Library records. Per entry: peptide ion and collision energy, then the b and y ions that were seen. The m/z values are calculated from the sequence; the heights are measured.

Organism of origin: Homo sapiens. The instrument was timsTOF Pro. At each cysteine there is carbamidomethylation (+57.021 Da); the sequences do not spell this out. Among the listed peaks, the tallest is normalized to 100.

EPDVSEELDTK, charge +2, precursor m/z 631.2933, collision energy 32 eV
227.103 65 b2
248.160 69 y2
342.130 81 b3
441.198 90 b4
528.230 53 b5
734.357 48 y6
821.389 100 y7
899.399 27 b8
920.457 46 y8
1014.426 9 b9

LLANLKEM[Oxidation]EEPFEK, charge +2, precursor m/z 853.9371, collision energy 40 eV
276.155 88 y2
412.255 44 b4
423.224 17 y3
520.277 100 y4
525.340 25 b5
649.319 57 y5
653.434 21 b6
778.362 19 y6
782.477 25 b7
925.397 26 y7
929.512 28 b8
1054.440 14 y8
1182.535 16 y9
1187.598 21 b10
1284.650 14 b11
1295.619 29 y10
1480.699 33 y12

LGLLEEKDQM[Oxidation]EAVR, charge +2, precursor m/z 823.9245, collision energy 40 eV
284.197 100 b3
345.224 48 y3
397.281 96 b4
655.366 41 b6
749.361 91 y6
783.461 75 b7
864.388 65 y7
898.488 19 b8
992.483 33 y8
1121.526 20 y9
1250.568 59 y10

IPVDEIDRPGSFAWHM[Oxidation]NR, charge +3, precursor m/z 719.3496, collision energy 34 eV
211.144 24 b2
310.213 41 b3
415.690 78 y6(2+)
425.239 30 b4
436.197 27 y3
554.282 35 b5
573.256 15 y4
663.838 46 b12(2+)
667.366 25 b6
687.828 40 y11(2+)
699.357 37 b13(2+)
745.341 50 y12(2+)
759.336 22 y5
792.396 8 b14(2+)
801.883 40 y13(2+)
830.373 11 y6
866.405 34 y14(2+)
923.918 100 y15(2+)
934.443 42 b16(2+)
973.452 42 y16(2+)
977.441 18 y7
991.465 26 b17(2+)
1021.979 62 y17(2+)

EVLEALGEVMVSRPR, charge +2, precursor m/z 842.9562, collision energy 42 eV
229.118 27 b2
272.172 43 y2
342.202 38 b3
428.273 25 y3
471.245 31 b4
515.305 8 y4
542.282 30 b5
614.373 18 y5
655.366 22 b6
712.388 24 b7
745.414 33 y6
841.430 28 b8
844.482 100 y7
940.499 12 b9
973.525 26 y8
1030.546 60 y9
1071.539 21 b10
1143.630 30 y10
1170.608 11 b11
1214.667 15 y11
1343.710 5 y12
1413.741 21 b13
1456.794 16 y13

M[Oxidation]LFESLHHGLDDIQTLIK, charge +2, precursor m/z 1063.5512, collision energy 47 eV
408.195 53 b3
474.329 14 y4
602.387 89 y5
715.471 47 y6
830.498 100 y7
874.413 19 b7
1011.472 63 b8

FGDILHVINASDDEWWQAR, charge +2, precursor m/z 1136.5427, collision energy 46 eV
320.124 66 b3
546.292 100 b5
683.351 38 b6
746.373 16 y5
782.420 58 b7
895.504 70 b8
990.443 47 y7
1192.502 56 y9
1282.643 14 b12
1490.666 51 y12

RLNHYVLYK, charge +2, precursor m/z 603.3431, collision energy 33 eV
310.176 40 y2
384.235 30 b3
423.260 16 y3
521.294 100 b4
522.329 14 y4
684.358 43 b5
685.392 9 y5
783.426 43 b6
822.451 5 y6
896.510 31 b7
936.494 10 y7
1049.578 9 y8
1059.573 19 b8

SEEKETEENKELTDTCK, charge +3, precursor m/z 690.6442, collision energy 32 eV
217.082 43 b2
307.143 100 y2
346.124 42 b3
408.191 47 y3
433.700 28 y7(2+)
474.219 36 b4
481.701 19 b8(2+)
497.747 61 y8(2+)
523.218 50 y4
554.769 56 y9(2+)
602.770 45 b10(2+)
603.262 54 b5
619.290 23 y10(2+)
624.266 86 y5
667.291 48 b11(2+)
683.811 14 y11(2+)
704.310 29 b6
723.833 25 b12(2+)
734.335 34 y12(2+)
737.350 69 y6
774.357 27 b13(2+)
798.857 32 y13(2+)
831.871 31 b14(2+)
833.352 16 b7
862.904 25 y14(2+)
866.392 83 y7
882.395 40 b15(2+)
927.425 28 y15(2+)
962.395 25 b8
962.410 29 b16(2+)
994.487 24 y8
1076.438 4 b9
1108.530 31 y9
1204.533 16 b10
1333.575 19 b11
1366.615 13 y11

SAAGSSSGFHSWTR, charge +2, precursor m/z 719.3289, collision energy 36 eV
276.167 75 y2
374.167 49 b5
462.246 54 y3
548.231 7 b7
549.278 43 y4
605.253 57 b8
686.337 59 y5
752.321 26 b9
833.405 30 y6
889.380 59 b10
890.427 39 y7
976.412 41 b11
977.459 100 y8
1064.491 54 y9
1151.523 17 y10
1208.544 23 y11
1263.539 30 b13
1279.581 9 y12

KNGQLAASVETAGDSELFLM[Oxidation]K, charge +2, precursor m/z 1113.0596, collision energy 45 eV
407.232 69 y3
428.225 53 b4
541.309 40 b5
554.301 54 y4
683.383 99 b7
770.416 29 b8
869.484 17 b9
883.459 66 y7
1356.635 100 y12